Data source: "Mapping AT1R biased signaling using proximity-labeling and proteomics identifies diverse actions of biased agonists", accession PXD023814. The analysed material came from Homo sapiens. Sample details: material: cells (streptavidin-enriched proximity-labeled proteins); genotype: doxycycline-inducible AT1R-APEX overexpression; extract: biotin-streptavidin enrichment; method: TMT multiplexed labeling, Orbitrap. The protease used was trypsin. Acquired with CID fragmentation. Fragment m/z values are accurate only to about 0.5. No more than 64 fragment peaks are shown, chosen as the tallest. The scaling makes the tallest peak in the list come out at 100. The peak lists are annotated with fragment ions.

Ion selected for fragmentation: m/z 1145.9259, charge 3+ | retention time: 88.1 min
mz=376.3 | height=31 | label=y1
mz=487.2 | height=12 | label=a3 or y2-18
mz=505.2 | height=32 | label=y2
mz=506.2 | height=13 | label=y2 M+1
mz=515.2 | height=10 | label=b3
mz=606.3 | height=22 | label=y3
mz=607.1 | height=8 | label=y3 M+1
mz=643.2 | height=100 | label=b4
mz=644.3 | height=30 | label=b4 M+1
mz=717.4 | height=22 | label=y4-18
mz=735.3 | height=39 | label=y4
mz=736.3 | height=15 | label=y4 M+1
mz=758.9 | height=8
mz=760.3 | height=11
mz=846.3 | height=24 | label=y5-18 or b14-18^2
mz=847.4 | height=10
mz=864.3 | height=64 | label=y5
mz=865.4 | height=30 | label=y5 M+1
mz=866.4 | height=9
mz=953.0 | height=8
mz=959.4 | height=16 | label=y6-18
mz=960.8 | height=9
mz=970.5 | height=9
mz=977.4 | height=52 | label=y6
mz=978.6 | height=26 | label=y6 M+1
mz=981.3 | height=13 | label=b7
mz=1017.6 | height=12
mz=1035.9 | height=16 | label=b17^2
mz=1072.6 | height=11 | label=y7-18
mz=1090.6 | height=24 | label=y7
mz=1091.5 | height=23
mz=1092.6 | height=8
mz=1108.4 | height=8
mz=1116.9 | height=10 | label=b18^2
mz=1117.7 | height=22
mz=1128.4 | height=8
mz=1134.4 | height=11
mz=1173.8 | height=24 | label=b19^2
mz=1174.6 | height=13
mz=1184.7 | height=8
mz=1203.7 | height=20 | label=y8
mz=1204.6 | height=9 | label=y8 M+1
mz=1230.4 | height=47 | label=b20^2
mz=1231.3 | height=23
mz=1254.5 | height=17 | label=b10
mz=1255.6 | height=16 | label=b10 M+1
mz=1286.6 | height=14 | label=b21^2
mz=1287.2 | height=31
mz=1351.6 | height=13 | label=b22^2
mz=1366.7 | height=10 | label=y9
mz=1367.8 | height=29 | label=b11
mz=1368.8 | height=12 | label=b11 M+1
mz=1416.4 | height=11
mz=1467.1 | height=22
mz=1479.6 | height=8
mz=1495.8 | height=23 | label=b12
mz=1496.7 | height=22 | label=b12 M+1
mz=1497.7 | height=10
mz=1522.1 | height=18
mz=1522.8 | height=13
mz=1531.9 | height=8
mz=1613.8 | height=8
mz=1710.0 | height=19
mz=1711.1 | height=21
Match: (tmt)-GDLQPQLDSALQDVNDMYLLLEETEK(tmt) (very high, 99%)
Modified residues: a TMT 6/10/11-plex tag on the N-terminus and a TMT 6/10/11-plex tag on K26 | Molecular formula: C144[13C]8H245N33[15N]2O52S | Theoretical neutral mass: 3434.7533 Da | Error: +0.8 ppm | Backbone bonds with an ion: 15 of 25 | From protein: Protein MTSS 2 (MTSS2, Q765P7) | Organism: Homo sapiens | Precursor neutral mass: 3434.756 Da | Order taken from the database: G1-L3, P5-L7, D8-A10, D13-M17